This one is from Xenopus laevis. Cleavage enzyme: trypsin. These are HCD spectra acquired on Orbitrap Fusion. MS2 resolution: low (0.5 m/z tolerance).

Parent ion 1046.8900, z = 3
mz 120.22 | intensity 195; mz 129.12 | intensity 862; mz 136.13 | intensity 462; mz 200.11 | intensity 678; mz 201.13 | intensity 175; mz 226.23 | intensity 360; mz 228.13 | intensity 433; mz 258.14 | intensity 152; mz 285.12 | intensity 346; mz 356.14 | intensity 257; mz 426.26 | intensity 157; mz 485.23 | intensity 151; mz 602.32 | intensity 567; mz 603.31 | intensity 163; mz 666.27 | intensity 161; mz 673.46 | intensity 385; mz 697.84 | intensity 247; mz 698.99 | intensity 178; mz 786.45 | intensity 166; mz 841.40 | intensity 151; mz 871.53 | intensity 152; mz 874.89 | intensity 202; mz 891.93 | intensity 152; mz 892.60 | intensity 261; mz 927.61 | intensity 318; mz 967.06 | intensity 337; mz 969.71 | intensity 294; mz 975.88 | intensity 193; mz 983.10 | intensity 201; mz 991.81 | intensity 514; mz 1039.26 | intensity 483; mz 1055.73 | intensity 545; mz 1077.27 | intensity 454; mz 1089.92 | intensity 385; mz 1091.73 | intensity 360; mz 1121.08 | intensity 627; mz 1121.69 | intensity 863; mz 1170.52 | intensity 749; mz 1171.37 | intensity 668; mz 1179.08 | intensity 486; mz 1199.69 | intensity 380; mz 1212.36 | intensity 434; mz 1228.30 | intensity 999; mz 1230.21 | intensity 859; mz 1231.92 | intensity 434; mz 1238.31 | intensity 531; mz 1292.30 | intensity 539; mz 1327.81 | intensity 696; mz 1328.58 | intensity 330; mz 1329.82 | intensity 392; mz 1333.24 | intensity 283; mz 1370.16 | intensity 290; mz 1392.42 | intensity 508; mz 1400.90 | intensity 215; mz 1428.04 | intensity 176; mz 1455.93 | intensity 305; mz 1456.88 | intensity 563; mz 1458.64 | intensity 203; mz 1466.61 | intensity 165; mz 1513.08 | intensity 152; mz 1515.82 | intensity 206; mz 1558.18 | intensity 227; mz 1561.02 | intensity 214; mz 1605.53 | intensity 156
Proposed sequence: NLGAEAQDVMQQATNAILRGGTILAPTVSAK, 0.99
Calculated monoisotopic mass: 3137.6503 Da
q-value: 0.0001
Observed mass: 3137.648 Da
Stretches of unproven order: V9-M10, N15-I23, P26-K31
Assignments: 602.32 is y6; 673.46 is y7; 786.45 is y8; 841.40 is y17²⁺; 891.93 is y18²⁺; 927.61 is y19²⁺; 991.81 is y20²⁺; 1055.73 is y21²⁺; 1170.52 is y23²⁺; 1228.30 is y24²⁺; 1292.30 is y25²⁺; 1327.81 is y26²⁺; 1392.42 is y27²⁺; 1428.04 is y28²⁺; 1513.08 is y30²⁺; 228.13 is b2; 285.12 is b3; 356.14 is b4; 485.23 is b5; 129.12 is y1-H2O; 666.27 is b7-H2O; 200.11 is a2 or y2-H2O; 603.31 is y6+i